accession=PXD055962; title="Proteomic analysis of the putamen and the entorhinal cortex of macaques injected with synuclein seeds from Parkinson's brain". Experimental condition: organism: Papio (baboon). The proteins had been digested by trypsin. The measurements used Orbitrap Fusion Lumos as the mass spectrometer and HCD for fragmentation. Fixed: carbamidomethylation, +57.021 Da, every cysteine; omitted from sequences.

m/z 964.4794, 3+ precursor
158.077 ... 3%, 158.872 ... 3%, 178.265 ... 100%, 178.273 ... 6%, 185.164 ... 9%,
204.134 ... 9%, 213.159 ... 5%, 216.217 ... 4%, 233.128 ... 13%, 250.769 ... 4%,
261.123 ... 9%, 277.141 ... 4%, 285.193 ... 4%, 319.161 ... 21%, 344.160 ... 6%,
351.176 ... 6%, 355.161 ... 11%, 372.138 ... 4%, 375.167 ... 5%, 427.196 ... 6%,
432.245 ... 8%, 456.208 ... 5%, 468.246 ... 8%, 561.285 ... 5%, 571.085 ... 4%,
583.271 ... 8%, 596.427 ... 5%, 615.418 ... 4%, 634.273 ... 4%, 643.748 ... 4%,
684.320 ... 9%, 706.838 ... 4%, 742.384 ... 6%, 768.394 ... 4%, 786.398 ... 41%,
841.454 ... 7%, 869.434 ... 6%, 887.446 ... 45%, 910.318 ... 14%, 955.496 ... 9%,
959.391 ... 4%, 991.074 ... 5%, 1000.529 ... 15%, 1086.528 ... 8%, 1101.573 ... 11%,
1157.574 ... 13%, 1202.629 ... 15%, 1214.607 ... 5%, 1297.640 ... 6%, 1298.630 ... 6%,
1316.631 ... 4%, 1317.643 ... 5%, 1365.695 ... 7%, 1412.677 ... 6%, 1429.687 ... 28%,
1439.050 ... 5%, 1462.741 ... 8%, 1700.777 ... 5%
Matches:
  IVQTYHVNMAGTNPYTTITPQEIN[Deamidated]GK, firm, 99%
PTMs: deamidation on N24 | Formula: C127H199N33O42S | Error: -0.3 ppm | Matched intensity: 62% | Bonds covered: 18 of 25 | From protein: Actinin alpha 1 (ACTN1, A0A2I3MIV3) | Position in protein: 578-603
Identified fragments:
- y2, 204.134
- y3, 319.161
- y4, 432.245
- y5, 561.285
- y7, 786.398
- y8, 887.446
- y9, 1000.529
- y10, 1101.573
- y11, 1202.629
- y12, 1365.695
- y13, 1462.741
- b2, 213.159
- b6, 742.384
- b7, 841.454
- b8, 955.496
- b9, 1086.528
- b10, 1157.574
- b11, 1214.607
- b13, 1429.687
- y7-H2O, 768.394
- y8-H2O, 869.434
- b12-H2O, 1297.640
- b12-NH3, 1298.630
- b13-NH3++, 706.838
- a2, 185.164
- PY-CO internal, 233.128
- PY internal, 261.123
- HVN internal, 351.176
- PQE internal, 355.161
- NPY internal, 375.167
- TPQE internal, 456.208
- PQEI internal, 468.246
- PQEIN[Deamidated] internal, 583.271